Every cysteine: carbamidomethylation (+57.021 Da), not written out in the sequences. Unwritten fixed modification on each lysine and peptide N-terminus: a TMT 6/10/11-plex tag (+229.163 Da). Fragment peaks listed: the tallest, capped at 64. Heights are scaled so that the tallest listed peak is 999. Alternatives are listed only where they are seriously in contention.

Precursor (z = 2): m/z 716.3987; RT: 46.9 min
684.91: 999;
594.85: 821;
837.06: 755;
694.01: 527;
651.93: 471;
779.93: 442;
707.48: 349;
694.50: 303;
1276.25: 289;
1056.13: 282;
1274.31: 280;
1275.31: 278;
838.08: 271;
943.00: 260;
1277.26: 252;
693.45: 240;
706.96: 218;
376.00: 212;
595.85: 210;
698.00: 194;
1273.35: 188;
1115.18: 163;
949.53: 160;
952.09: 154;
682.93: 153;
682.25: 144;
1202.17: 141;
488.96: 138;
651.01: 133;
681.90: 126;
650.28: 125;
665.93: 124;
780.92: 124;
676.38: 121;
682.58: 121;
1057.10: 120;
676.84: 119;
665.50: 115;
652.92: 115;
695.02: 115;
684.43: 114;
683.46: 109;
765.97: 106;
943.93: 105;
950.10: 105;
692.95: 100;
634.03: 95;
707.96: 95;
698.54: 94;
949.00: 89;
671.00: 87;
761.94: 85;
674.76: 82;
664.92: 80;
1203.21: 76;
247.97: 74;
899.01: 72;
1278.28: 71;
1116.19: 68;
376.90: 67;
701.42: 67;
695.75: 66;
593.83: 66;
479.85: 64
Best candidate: SYN(deam)ANYIK 60%; alternatively SYNAN(deam)YIK 40%
From protein: Galactocerebrosidase (GALC, P54803)
Neutral mass: 1430.783 Da
Fragment assignments (top candidate): y1 376.00, y1 M+1 376.90, b2 479.85, y2 488.96, b3 594.85, b3 M+1 595.85, y3-H2O 634.03, y3 651.93, y3 M+1 652.92, b4 665.93, p-H2O++ 707.48, b5-H2O 761.94, y4 765.97, b5 779.93, b5 M+1 780.92, y5 837.06, y5 M+1 838.08, b6 943.00, b6 M+1 943.93, y6 952.09, b7 1056.13, b7 M+1 1057.10, y7 1115.18, y7 M+1 1116.19

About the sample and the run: Organism(s): Homo sapiens. Sample conditions: material: lens capsule; fraction: 23% acetonitrile elution step. Cleavage enzyme: trypsin. Acquisition: CID on Orbitrap Fusion. Fragment masses are of low resolution, good to about 0.5 m/z.